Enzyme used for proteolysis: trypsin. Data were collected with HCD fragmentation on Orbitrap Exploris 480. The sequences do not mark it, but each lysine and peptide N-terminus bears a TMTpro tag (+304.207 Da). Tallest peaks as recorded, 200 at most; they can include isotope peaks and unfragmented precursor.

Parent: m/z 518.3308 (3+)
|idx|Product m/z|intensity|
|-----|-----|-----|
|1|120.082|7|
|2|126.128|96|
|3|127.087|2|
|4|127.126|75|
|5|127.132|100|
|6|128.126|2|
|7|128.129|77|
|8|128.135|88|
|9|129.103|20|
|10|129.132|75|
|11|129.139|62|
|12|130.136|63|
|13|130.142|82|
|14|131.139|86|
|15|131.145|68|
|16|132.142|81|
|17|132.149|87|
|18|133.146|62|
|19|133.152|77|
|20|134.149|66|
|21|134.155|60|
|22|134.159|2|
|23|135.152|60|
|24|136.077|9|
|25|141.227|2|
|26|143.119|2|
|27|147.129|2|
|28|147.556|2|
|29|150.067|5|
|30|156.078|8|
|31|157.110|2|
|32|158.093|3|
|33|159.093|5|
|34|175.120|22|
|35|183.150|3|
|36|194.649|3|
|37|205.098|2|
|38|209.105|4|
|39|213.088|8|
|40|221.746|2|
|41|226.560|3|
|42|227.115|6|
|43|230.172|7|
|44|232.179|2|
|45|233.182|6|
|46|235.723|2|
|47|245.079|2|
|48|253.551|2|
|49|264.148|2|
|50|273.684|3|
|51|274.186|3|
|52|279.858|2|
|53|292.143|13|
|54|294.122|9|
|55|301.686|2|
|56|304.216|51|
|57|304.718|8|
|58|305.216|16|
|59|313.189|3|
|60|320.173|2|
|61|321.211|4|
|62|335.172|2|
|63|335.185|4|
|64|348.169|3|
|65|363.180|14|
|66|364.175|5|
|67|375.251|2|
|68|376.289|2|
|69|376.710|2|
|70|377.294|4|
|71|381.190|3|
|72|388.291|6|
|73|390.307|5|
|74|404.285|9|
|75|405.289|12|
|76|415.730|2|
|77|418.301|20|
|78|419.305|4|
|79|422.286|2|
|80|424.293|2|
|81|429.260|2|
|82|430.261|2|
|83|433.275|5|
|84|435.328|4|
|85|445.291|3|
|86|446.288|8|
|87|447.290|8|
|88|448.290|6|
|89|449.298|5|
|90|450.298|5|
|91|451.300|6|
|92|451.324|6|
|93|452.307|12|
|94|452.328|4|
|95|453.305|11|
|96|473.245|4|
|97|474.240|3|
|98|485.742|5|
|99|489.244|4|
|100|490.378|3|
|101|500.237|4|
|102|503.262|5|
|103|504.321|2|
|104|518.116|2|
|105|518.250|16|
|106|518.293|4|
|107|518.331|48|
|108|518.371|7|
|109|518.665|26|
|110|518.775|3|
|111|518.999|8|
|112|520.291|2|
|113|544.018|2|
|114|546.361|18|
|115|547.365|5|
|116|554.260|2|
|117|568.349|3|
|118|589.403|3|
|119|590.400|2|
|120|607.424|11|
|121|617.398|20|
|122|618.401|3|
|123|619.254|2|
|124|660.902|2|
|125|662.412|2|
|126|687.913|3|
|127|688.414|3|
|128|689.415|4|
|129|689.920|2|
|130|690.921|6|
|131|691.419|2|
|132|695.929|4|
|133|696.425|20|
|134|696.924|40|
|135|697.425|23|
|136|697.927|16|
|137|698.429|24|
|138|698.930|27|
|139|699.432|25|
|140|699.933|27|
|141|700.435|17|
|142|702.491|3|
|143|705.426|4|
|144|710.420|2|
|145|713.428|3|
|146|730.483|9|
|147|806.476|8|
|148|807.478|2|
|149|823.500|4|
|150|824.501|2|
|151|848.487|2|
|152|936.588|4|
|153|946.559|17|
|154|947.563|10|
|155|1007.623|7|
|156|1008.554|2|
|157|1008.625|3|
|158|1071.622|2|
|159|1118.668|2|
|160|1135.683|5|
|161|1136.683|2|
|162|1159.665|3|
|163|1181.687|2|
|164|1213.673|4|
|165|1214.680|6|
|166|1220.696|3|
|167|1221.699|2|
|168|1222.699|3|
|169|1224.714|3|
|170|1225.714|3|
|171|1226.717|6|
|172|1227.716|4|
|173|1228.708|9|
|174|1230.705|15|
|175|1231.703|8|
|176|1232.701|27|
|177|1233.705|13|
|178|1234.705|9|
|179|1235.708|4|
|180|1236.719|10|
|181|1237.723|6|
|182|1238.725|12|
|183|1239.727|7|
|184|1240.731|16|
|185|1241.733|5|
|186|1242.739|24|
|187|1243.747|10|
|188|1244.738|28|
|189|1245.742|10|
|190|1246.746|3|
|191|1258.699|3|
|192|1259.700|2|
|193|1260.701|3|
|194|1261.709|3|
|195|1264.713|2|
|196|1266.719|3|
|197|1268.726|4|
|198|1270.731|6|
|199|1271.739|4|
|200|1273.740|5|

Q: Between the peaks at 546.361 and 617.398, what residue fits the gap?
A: The residue mass of alanine (A) is 71.037, which matches the gap of 71.037.

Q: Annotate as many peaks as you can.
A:
y1 +R 175.120
y2 +K 607.424
y2++ 304.216
y4 +TD 823.500
y5 +I 936.588
y6 +A 1007.623
y7 +Q 1135.683
y7++ 568.349
b1 +L 418.301
b2 +Q 546.361
b3 +A 617.398
b4 +I 730.483
b6 +TD 946.559
y1-H2O 157.110
y1-NH3 158.093
y3-NH3 705.426
y4-NH3 806.476
a1 390.307
a3 589.403
a4 702.491
parent+++ 518.331
internal QAI 313.189
intact tag 305.216
tag reporter 126.128
tag reporter 127.126
tag reporter 127.132
tag reporter 128.126
tag reporter 128.129
tag reporter 128.135
tag reporter 129.132
tag reporter 129.139
tag reporter 130.136
tag reporter 130.142
tag reporter 131.139
tag reporter 131.145
tag reporter 132.142
tag reporter 132.149
tag reporter 133.146
tag reporter 133.152
tag reporter 134.149
tag reporter 134.155
tag reporter 134.159
tag reporter 135.152
y2++ M+1 304.718
b1 M+1 419.305
parent+++ M+1 518.665
parent+++ M+2 518.999
b2 M+1 547.365
b3 M+1 618.401
y4-NH3 M+1 807.478
y4 M+1 824.501
b6 M+1 947.563
y6 M+1 1008.625
y7 M+1 1136.683

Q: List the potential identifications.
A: LQAITDKR (prob. 99%)

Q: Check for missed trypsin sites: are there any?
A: Yes; the enzyme missed 1, after K7.